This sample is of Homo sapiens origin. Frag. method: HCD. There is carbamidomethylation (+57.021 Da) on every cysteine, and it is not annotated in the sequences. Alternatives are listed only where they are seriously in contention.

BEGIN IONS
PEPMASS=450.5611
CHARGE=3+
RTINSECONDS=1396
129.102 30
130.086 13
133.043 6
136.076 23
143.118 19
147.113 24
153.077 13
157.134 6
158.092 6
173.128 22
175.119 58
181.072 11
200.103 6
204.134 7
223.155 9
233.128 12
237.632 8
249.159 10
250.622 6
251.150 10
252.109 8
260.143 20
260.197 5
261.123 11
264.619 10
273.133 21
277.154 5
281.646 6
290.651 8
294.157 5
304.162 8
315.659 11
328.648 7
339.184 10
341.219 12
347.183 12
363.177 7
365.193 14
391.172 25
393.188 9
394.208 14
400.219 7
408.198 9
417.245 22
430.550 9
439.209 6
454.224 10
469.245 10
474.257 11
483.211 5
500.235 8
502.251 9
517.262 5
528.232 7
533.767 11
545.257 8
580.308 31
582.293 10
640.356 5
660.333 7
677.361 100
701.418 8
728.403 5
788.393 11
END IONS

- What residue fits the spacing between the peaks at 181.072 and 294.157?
  Gap 113.085: leucine or isoleucine (L/I), residue mass 113.084.

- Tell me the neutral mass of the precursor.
  That works out to 1348.661 Da: (m/z − 1.00728) × 3.

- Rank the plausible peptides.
  (carb)-HINHQPYLER (0.99)

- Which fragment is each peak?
  - y5, 677.361
- y1, 175.119
- y4, 580.308
- b3-NH3, 391.172
- imm. Y, 136.076
- y3, 417.245
- b4(2+), 273.133
- y6-H2O(2+), 394.208
- int(INH), 365.193
- a1, 153.077
- int(PY-CO), 233.128
- b1, 181.072
- int(PY), 261.123
- y6-NH3, 788.393
- int(YL-CO), 249.159
- y5(2+), 339.184
- b4-NH3(2+), 264.619
- b3, 408.198
- y2, 304.162
- int(NH), 252.109
- b4, 545.257
- int(HQP), 363.177
- b5-NH3(2+), 328.648
- b4-NH3, 528.232
- y3-NH3, 400.219
- y5-NH3, 660.333
- y1-NH3, 158.092
- a4, 517.262
- b2, 294.157
- int(YL), 277.154

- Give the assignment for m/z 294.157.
  Peak m/z 294.157 -> b2: the first 2 residues (HI), charge 1+.

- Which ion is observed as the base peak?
  Identity of m/z 677.361: y5 - the last 5 residues (PYLER), charge 1+.

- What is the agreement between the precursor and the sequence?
  Computed m/z 450.5618, giving -1.6 ppm error.